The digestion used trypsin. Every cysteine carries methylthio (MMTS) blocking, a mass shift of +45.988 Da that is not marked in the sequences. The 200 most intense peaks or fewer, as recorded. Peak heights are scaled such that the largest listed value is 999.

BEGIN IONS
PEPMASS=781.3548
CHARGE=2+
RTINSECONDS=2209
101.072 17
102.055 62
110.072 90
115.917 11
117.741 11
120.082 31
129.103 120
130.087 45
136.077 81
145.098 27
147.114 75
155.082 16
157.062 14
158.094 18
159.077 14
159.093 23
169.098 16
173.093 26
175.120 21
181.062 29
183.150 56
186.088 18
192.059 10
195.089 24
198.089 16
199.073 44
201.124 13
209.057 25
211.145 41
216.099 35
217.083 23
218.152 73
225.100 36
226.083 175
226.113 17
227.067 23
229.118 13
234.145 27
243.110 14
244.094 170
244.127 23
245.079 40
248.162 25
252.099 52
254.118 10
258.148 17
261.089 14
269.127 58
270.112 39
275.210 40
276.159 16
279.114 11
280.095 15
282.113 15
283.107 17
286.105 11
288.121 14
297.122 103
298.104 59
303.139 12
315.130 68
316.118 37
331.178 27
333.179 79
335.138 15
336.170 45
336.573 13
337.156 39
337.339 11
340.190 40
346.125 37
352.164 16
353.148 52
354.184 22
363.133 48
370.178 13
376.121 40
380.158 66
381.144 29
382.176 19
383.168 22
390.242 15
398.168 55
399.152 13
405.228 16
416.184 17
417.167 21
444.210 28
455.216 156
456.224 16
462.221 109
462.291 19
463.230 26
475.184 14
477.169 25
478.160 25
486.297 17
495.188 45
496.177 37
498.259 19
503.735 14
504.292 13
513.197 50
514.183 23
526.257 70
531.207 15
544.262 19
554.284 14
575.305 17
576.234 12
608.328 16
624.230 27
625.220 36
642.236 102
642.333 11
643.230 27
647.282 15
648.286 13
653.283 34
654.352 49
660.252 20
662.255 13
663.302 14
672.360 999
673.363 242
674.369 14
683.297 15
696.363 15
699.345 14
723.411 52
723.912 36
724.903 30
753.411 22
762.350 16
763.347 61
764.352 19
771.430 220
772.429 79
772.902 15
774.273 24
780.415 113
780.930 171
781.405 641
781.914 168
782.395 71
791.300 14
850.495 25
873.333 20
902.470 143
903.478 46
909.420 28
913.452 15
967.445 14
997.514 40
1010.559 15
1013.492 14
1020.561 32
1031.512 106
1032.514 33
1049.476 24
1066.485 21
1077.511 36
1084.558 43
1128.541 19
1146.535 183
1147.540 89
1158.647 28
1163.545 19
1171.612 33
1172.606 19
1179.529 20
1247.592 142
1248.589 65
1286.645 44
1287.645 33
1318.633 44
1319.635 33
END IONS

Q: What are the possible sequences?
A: ENATDEMVPIEDAK
Conf.: 0.99
Alternative assignments: none

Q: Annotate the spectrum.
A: y1 at 147.114 | y2 at 218.152 | y3 at 333.179 | y4 at 462.221 | y5 at 575.305 | y6 at 672.360 | y7 at 771.430 | y8 at 902.470 | y9 at 1031.512 | y10 at 1146.535 | y11 at 1247.592 | y12 at 1318.633 | b2 at 244.094 | b3 at 315.130 | b4 at 416.184 | b5 at 531.207 | b6 at 660.252 | b7 at 791.300 | y1-H2O at 129.103 | y1-NH3 at 130.087 | y2-NH3 at 201.124 | y4-H2O at 444.210 | y6-H2O at 654.352 | y7-H2O at 753.411 | y10-H2O at 1128.541 | b2-H2O at 226.083 | b2-NH3 at 227.067 | b3-H2O at 297.122 | b3-NH3 at 298.104 | b4-H2O at 398.168 | b4-NH3 at 399.152 | b5-H2O at 513.197 | b5-NH3 at 514.183 | b6-H2O at 642.236 | b6-NH3 at 643.230 | b7-NH3 at 774.273 | b8-NH3 at 873.333 | a1 at 102.055 | a2 at 216.099 | int. AT-CO at 145.098 | int. AT-H2O at 155.082 | int. NA-CO at 158.094 | int. AT at 173.093 | int. PI-CO at 183.150 | int. NA at 186.088 | int. TD-H2O at 199.073 | int. PI at 211.145 | int. TD at 217.083 | int. DE at 245.079 | int. ATD-H2O at 270.112 | int. ATD at 288.121 | int. EDA at 316.118 | int. PIE at 340.190 | int. TDE at 346.125 | int. DEM at 376.121 | int. ATDE at 417.167 | int. PIED at 455.216 | int. TDEM at 477.169 | int. PIEDA at 526.257 | int. PIED isotope at 456.224 | y6 isotope at 673.363 | y6 2nd isotope at 674.369 | y7 isotope at 772.429 | y8 isotope at 903.478 | y9 isotope at 1032.514 | y10 isotope at 1147.540 | y11 isotope at 1248.589 | y12 isotope at 1319.635

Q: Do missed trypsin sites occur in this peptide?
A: Missed cleavages: none.